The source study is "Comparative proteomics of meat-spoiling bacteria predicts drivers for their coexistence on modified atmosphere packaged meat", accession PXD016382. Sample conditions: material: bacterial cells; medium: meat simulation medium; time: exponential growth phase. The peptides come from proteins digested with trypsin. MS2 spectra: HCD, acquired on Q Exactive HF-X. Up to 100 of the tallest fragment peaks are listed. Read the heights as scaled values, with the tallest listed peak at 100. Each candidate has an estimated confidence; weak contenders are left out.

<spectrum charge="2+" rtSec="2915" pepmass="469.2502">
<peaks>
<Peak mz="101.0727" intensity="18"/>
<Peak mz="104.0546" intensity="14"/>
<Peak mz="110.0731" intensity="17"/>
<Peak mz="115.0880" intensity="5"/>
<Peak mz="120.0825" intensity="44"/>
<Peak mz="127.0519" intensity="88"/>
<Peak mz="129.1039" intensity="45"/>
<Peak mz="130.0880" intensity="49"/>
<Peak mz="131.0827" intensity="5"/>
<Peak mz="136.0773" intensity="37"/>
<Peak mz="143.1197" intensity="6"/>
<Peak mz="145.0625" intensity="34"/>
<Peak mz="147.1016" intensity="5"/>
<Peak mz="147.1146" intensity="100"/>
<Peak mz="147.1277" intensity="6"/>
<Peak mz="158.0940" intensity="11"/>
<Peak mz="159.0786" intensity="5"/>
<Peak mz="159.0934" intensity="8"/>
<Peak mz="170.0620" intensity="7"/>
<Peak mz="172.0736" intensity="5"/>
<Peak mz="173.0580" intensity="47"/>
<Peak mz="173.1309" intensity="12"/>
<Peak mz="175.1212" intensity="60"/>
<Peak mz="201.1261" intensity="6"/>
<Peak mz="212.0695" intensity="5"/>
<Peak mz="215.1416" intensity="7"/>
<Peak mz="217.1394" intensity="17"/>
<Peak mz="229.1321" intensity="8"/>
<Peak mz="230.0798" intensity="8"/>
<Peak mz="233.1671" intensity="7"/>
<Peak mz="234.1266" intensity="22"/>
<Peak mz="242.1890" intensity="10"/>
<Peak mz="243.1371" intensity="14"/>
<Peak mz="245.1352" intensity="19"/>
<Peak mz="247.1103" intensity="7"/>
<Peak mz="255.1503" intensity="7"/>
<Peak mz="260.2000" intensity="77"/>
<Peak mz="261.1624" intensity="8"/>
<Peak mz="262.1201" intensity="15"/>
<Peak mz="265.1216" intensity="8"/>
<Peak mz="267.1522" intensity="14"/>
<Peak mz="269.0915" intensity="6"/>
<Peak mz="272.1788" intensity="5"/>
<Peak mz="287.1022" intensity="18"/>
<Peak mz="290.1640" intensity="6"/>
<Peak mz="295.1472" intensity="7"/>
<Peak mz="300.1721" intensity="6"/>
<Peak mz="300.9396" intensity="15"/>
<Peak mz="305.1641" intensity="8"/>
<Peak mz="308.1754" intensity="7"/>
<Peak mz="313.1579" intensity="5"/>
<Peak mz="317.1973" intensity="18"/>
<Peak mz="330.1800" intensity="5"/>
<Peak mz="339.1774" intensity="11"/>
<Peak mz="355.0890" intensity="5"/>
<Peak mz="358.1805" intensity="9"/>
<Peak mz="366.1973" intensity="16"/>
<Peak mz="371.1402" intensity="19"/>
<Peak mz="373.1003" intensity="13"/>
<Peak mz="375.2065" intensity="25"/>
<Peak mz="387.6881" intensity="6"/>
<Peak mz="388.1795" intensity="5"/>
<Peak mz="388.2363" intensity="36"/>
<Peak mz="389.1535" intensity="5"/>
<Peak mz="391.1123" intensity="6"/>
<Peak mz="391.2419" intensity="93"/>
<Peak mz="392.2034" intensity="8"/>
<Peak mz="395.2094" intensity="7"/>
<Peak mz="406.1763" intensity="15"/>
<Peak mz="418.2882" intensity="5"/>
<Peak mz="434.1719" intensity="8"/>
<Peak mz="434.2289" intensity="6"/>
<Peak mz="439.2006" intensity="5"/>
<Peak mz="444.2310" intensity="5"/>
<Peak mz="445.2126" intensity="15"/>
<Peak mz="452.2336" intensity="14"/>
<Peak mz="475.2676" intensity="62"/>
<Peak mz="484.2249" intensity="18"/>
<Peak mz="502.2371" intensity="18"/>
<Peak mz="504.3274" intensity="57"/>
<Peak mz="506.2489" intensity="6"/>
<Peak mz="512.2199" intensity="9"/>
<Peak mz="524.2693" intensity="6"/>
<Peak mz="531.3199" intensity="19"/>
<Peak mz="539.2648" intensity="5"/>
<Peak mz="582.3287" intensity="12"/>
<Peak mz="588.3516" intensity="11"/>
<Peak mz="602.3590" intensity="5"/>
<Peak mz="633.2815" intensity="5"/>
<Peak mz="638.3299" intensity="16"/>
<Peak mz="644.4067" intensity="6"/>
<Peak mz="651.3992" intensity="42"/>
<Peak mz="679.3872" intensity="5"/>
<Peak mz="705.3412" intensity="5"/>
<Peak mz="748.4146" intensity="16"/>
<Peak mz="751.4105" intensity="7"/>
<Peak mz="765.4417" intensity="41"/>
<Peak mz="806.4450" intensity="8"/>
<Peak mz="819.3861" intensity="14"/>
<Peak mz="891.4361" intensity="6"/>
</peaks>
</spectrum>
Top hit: GDNFIMLK (99%)
Mods: none
Elemental formula: C42H68N10O12S
Calculated monoisotopic mass: 936.4739 Da
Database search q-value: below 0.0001
What each peak is: 147.1146 = y1 | 391.2419 = y3 | 260.2000 = y2 | 504.3274 = y4 | 130.0880 = y1-NH3 | 173.0580 = b2 | 129.1039 = y1-H2O | 120.0825 = Imm-F | 651.3992 = y5 | 765.4417 = y6 | 145.0625 = a2 | 375.2065 = internal-NFI | 287.1022 = b3 | 748.4146 = y6-NH3 | 406.1763 = a4 | 104.0546 = Imm-M | 242.1890 = y2-H2O | 434.1719 = b4 | 392.2034 = internal-FIM | 506.2489 = internal-NFIM | 269.0915 = b3-H2O
Probably co-isolated: GIHSFYNLSAAAR/3 at m/z 469.58, with 175.1212 = y1 | 308.1754 = b3 | 317.1973 = y3 | 388.2363 = y4 | 395.2094 = b4 | 475.2676 = y5 | 588.3516 = y6 | 705.3412 = b6 | 819.3861 = b7